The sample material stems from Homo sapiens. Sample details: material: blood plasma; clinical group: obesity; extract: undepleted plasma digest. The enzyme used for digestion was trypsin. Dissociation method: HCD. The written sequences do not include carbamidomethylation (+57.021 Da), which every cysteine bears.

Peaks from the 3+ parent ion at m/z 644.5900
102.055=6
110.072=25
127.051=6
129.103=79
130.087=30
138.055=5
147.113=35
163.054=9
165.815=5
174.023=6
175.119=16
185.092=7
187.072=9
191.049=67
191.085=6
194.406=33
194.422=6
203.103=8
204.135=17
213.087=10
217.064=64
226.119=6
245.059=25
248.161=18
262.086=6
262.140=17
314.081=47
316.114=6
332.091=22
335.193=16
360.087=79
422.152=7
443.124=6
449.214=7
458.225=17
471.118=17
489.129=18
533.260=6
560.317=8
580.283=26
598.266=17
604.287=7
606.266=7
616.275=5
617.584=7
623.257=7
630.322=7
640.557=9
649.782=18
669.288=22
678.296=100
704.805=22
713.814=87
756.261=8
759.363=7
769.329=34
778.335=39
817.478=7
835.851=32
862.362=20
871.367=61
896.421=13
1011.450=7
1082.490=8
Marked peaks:
imm E 102.06
imm H 110.07
y1-H2O 129.10
y1-NH3 130.09
y1 147.11
a1 163.05
internal-AD 187.07
b1 191.05
y2 248.16
b2 262.09
internal-ADE 316.11
y3 335.19
y11²⁺ 606.27
y6 630.32
y12²⁺ 649.78
y13-H2O²⁺ 669.29
y13²⁺ 678.30
y14-H2O²⁺ 704.81
y14²⁺ 713.81
y7 759.36
y15-H2O²⁺ 769.33
y15²⁺ 778.34
y16²⁺ 835.85
y17-H2O²⁺ 862.36
y17²⁺ 871.37
y8 896.42
y9 1011.45
y10 1082.49
Possible sequences: {"[Carbamyl]-M[Oxidation]ADEAGSEADHEGTHSTK": "probable, 90%"}
Calculated mass: 1930.7599 Da
Mass error: -6.1 ppm
Share of listed intensity explained: 58%
Bonds covered: 15 of 17
Organism: Homo sapiens
Order not fixed by the main ion series: G13-H15